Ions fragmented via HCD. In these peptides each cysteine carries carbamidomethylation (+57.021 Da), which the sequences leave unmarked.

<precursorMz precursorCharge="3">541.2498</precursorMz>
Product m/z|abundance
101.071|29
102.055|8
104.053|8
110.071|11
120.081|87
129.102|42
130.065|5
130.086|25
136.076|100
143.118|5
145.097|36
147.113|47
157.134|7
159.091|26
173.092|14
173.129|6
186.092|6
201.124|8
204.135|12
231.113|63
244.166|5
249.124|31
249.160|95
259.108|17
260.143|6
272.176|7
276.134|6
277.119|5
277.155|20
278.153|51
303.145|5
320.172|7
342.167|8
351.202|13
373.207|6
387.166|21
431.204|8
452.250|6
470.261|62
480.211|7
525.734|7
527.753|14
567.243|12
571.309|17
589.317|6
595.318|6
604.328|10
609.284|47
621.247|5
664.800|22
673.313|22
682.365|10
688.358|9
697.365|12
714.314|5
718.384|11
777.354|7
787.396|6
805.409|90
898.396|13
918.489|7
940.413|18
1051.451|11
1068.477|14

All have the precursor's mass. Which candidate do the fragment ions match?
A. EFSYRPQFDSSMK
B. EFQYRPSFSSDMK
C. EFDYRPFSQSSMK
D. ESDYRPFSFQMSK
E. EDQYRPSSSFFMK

Option B.

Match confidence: firm
Identified fragments: imm Y = 136.076; imm F = 120.081; y2+ = 278.153; y10++ = 609.284; y1+ = 147.113; y1-H2O+ = 129.102; a2+ = 249.124; imm Q = 101.071; y1-NH3+ = 130.086; y11++ = 673.313; y11-NH3++ = 664.800; b3-H2O+ = 387.166; b2-H2O+ = 259.108; y9++ = 527.753; y8+ = 898.396; y5+ = 567.243; imm M = 104.053; a1+ = 102.055; y4+ = 480.211; internal YR = 320.172; internal FQ = 276.134; y2-H2O+ = 260.143; internal PSFSSD = 621.247; b2+ = 277.119; y6+ = 714.314